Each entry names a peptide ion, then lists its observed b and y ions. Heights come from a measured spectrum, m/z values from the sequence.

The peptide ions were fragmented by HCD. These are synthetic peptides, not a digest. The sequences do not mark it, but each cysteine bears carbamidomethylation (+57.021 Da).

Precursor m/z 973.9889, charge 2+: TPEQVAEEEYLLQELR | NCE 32
1392.701/100 y11 | 456.209/63 b4 | 1321.663/41 y10 | 1192.621/35 y9 | 1491.769/34 y12 | 199.108/30 b2 | 328.150/27 b3 | 934.536/25 y7 |
1063.578/25 y8 | 555.277/25 b5 | 658.388/24 y5 | 288.203/21 y2 | 545.304/20 y4 | 771.472/17 y6 | 175.119/14 y1 | 417.246/12 y3 |
1619.828/10 y13 | 1748.870/8 y14 | 626.314/8 b6 | 755.357/4 b7 | 923.465/3 y15++ | 884.400/3 b8 | 1013.442/3 b9 | 1176.505/2 b10 |
1289.590/1 b11 | 1402.674/1 b12

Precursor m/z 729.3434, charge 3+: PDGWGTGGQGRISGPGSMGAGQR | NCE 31
865.921/100 y19++ | 729.865/69 y15++ | 987.472/51 y21++ | 1044.985/36 y22++ | 786.887/34 y17++ | 837.410/27 y18++ | 270.108/23 b3 | 213.087/22 b2 |
958.961/18 y20++ | 456.188/10 b4 | 665.836/9 y14++ | 758.376/9 y16++ | 712.339/8 b15++ | 513.209/6 b5 | 175.119/6 y1 | 860.404/5 y9 |
917.426/5 y10 | 1004.458/4 y11 | 619.298/4 y6 | 430.706/4 y9++ | 488.258/4 y5 | 1006.456/4 b22++ | 591.786/3 b12++

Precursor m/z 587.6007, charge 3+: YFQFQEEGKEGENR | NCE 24
725.831/100 y12++ | 661.802/61 y11++ | 588.268/28 y10++ | 799.366/27 y13++ | 311.139/24 b2 | 439.198/9 b3 | 524.239/6 y9++ | 395.196/5 y7++ |
604.269/4 y5 | 289.162/4 y2 | 475.226/4 y4 | 459.717/3 y8++ | 579.267/2 b9++ | 789.385/2 y7 | 586.266/1 b4 | 1047.470/1 y9 |
918.428/1 y8 | 714.325/1 b5 | 175.119/1 y1 | 643.788/1 b10++ | 366.685/1 y6++ | 1175.529/1 y10 | 843.367/1 b6 | 732.363/1 y6 |
418.204/1 y3 | 972.410/1 b7 | 736.820/1 b12++ | 1029.431/1 b8 | 1322.597/1 y11 | 672.299/1 b11++ | 1157.526/1 b9 | 302.638/1 y5++

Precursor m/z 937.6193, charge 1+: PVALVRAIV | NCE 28
636.419/100 b6 | 381.250/70 b4 | 820.540/66 b8 | 707.456/33 b7 | 480.318/32 b5 | 268.166/31 b3 | 458.309/16 y4 | 670.461/11 y6

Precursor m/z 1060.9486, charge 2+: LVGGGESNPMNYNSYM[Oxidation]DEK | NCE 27
1407.556/100 y11 | 714.342/27 b8 | 1065.419/26 y8 | 954.872/26 y17++ | 902.356/24 y7 | 1179.462/24 y9 | 788.313/19 y6 | 1608.630/13 y13 |
538.218/13 y4 | 704.281/13 y11++ | 1521.599/12 y12 | 701.281/11 y5 | 391.182/10 y3 | 513.267/9 b6 | 1219.541/8 b12 | 276.155/8 y2 |
1004.407/7 y18++ | 600.299/7 b7 | 1310.503/7 y10 | 213.160/6 b2 | 1908.737/5 y17 | 1056.478/5 b11 | 942.435/4 b10 | 761.303/4 y12++ |
926.362/4 y16++ | 147.113/3 y1 | 1333.584/3 b13 | 897.851/2 y15++ | 804.819/2 y13++ | 384.224/2 b5 | 327.203/2 b4 | 1420.616/2 b14 |
270.181/2 b3 | 1845.742/1 b17

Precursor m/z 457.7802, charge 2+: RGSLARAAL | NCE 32
321.196/100 b6++ | 758.452/90 y8 | 485.283/46 b5 | 132.102/44 y1 | 414.246/43 b4 | 392.233/42 b8++ | 203.139/40 y2 | 701.430/27 y7 |
356.714/19 b7++ | 501.314/18 y5 | 614.398/15 y6 | 301.162/7 b3 | 430.277/6 y4 | 243.145/5 b5++ | 274.176/4 y3 | 307.703/4 y6++ |
214.130/3 b2

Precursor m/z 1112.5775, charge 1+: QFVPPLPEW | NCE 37
431.193/100 y3 | 738.382/87 y6 | 276.134/21 b2 | 375.203/16 b3 | 544.277/9 y4 | 641.329/9 y5 | 334.140/8 y2 | 205.097/6 y1 |
472.255/2 b4 | 569.308/1 b5 | 682.392/1 b6

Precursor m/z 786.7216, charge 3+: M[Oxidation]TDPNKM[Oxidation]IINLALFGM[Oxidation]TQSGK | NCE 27
871.398/100 y8 | 652.323/94 b11++ | 984.482/75 y9 | 724.329/66 y7 | 595.781/64 b10++ | 1055.519/49 y10 | 1055.537/49 y19++ | 687.841/43 b12++ |
963.427/37 b8 | 744.383/29 b13++ | 1168.603/23 y11 | 1076.511/22 b9 | 1282.646/22 y12 | 482.217/20 b8++ | 850.343/17 b7 | 364.117/17 b3 |
1190.554/16 b10 | 419.225/16 y4 | 249.090/14 b2

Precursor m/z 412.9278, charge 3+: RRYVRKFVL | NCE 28
132.102/100 y1 | 553.341/55 b8++ | 503.806/36 b7++ | 366.225/28 b5++ | 157.108/27 b2++ | 231.170/16 y2 | 924.567/14 y7 | 430.272/12 b6++ |
378.239/10 y3 | 506.334/9 y4 | 761.503/8 y6 | 238.640/5 b3++

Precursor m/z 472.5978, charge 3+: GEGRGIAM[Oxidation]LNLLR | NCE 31
515.330/100 y4 | 628.414/77 y5 | 641.337/64 b7 | 401.287/42 y3 | 788.372/34 b8 | 615.361/32 y11++ | 175.119/28 y1 | 288.203/23 y2 |
570.299/22 b6 | 394.690/10 b8++ | 187.071/9 b2 | 775.449/8 y6 | 457.215/6 b5 | 321.172/5 b7++ | 400.194/5 b4 | 846.487/4 y7 |
901.456/4 b9 | 388.228/3 y6++ | 1015.499/2 b10 | 314.711/1 y5++ | 480.289/1 y8++ | 679.882/1 y12++ | 201.147/1 y3++ | 423.747/1 y7++ |
285.653/1 b6++ | 258.169/1 y4++

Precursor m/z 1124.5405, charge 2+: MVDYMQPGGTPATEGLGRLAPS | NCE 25
1480.775/100 y16 | 768.305/74 b6 | 1023.493/71 b20++ | 1168.632/53 y12 | 640.247/28 b5 | 509.206/26 b4 | 203.103/25 y2 | 740.891/24 y16++ |
1080.449/23 b10 | 346.143/15 b3 | 770.452/14 y8 | 600.346/13 y6 | 804.921/13 y17++ | 987.974/10 b19++ | 1608.834/8 y17 | 899.495/7 y9 |
1009.486/7 y20++ | 274.140/6 y3 | 1383.723/6 y15 | 951.973/5 y19++ | 1326.701/5 y14 | 1269.680/4 y13 | 870.441/4 y18++ | 922.380/4 b8 |
931.432/4 b18++ | 231.116/2 b2 | 1248.539/2 b12 | 865.358/2 b7 | 713.430/2 y7 | 543.325/2 y5

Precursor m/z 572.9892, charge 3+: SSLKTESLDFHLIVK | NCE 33
623.309/100 b11++ | 147.113/98 y1 | 378.742/80 y6++ | 679.851/74 b12++ | 246.181/53 y2 | 472.349/50 y4 | 871.504/45 y7 | 609.408/41 y5 |
715.406/41 y12++ | 305.208/38 y5++ | 733.373/35 b7 | 651.359/34 y11++ | 961.484/32 b9 | 756.477/29 y6 | 736.393/28 b13++ | 359.265/28 y3 |
175.071/27 b2 | 436.255/20 y7++ | 1108.552/18 b10 | 1071.620/17 y9 | 646.341/17 b6 | 517.298/12 b5 | 416.250/10 b4 | 785.927/8 b14++ |
492.797/8 y8++ | 984.588/8 y8 | 771.948/8 y13++ | 1301.710/6 y11 | 1200.662/6 y10 | 846.457/5 b8 | 815.464/4 y14++ | 367.190/3 b7++ |
288.155/3 b3 | 1245.611/2 b11 | 323.674/1 b6++

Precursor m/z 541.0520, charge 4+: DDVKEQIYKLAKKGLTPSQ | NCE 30
147.076/100 y1 | 672.377/89 b18+++ | 611.359/63 y16+++ | 611.016/57 b16+++ | 231.061/25 b2 | 643.367/20 b17+++ | 234.108/18 y2 | 331.161/13 y3 |
828.410/9 b7 | 916.020/8 b16++ | 644.382/7 y17+++ | 916.536/7 y16++ | 577.333/5 b15+++ | 616.830/5 b10++ | 520.631/5 b13+++ | 991.473/5 b8 |
330.130/5 b3 | 652.348/4 b11++ | 587.267/4 b5 | 358.167/4 b6++ | 780.443/2 b13++ | 865.496/2 b15++ | 432.209/2 y4 | 585.864/2 y11++ |
716.396/2 b12++ | 858.504/1 y8 | 852.488/1 y15++ | 458.225/1 b4 | 1119.568/1 b9 | 568.661/1 y15+++ | 414.709/1 b7++ | 929.541/1 y9 |
560.288/1 b9++ | 294.137/1 b5++

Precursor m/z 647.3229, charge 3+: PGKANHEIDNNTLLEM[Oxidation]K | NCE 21
646.305/100 b12++ | 367.683/96 b7++ | 481.738/92 b9++ | 424.225/86 b8++ | 702.847/71 b13++ | 823.910/59 b15++ | 649.359/51 y5 | 595.781/50 b11++ |
759.389/50 b14++ | 294.148/45 y2 | 536.275/40 y4 | 1093.519/38 y9 | 750.407/35 y6 | 538.760/34 b10++ | 897.428/31 b16++ | 978.492/31 y8 |
921.954/27 y16++ | 864.450/24 y7 | 1206.604/24 y10 | 423.191/17 y3 | 147.113/13 y1 | 893.444/12 y15++ | 736.856/11 y12++ | 547.263/9 y9++ |
303.161/9 b6++